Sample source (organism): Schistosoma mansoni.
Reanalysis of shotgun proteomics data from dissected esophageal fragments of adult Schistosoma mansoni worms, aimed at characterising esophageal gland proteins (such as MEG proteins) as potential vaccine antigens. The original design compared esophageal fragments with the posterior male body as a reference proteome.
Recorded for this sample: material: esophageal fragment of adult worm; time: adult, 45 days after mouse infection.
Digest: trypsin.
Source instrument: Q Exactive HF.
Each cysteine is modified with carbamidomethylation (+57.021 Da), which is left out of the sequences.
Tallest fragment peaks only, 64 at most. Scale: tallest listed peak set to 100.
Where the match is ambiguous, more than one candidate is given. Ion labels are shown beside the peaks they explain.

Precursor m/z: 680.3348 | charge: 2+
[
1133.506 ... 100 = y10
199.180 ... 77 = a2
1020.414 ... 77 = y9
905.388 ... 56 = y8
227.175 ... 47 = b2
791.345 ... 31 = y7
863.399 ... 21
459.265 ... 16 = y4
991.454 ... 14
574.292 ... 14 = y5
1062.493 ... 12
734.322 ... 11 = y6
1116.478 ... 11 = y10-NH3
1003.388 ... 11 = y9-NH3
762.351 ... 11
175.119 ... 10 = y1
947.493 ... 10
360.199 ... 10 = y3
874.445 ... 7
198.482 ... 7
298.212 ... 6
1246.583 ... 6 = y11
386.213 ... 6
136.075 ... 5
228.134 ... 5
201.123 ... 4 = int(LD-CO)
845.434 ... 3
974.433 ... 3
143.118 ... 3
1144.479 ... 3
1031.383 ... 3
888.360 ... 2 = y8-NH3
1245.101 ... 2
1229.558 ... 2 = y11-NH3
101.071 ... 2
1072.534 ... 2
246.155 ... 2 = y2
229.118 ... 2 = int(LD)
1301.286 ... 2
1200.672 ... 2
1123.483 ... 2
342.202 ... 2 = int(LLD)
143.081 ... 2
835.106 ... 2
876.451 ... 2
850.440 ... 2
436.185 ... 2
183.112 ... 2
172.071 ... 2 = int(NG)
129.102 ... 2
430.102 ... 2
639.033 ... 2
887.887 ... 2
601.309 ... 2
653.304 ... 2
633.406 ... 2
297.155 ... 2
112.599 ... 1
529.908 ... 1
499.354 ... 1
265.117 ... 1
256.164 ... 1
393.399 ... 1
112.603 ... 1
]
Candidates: {"ILLDNGCDVNAR": 0.99}
Mods: only the fixed ones
Elemental formula: C55H94N18O20S
Matched intensity: 75%
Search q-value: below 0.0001
Neutral mass: 1358.655 Da
Probably mixed in: LIAAQTGTNWER/2 at m/z 680.35, with b3 298.212, y6 762.351, y7 863.399, y8 991.454, y9 1062.493